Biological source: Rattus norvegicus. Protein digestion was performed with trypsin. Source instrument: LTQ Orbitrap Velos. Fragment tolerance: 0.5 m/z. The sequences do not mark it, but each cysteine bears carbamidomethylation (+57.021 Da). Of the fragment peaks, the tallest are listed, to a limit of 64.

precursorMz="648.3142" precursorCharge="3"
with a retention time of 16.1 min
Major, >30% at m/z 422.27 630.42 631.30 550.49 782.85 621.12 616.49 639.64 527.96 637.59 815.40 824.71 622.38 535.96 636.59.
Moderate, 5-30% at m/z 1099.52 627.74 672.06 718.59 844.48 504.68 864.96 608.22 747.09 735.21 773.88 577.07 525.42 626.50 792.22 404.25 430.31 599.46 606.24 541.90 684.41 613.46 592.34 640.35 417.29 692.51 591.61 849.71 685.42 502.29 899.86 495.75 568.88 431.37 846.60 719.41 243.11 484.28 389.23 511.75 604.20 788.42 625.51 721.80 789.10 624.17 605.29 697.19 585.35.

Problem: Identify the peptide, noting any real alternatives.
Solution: NQREGVCPEGSIDSAPVK
Chance of being right: 0.99

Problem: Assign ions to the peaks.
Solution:
- b2, 243.11
- y5-NH3, 484.28
- b9++, 535.96
- y11++, 550.49
- b5, 585.35
- y6, 616.49
- y12++, 630.42
- b6, 684.41
- b13++, 721.80
- b7, 844.48
- b16++, 849.71
- y11, 1099.52

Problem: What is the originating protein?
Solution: Serotransferrin (Tf, P12346), residues 344 to 361 (shared; other genes: 1).

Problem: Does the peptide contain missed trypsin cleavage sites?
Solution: Yes: after R3 (1 in all).

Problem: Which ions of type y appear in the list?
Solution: y6, y11 and y12.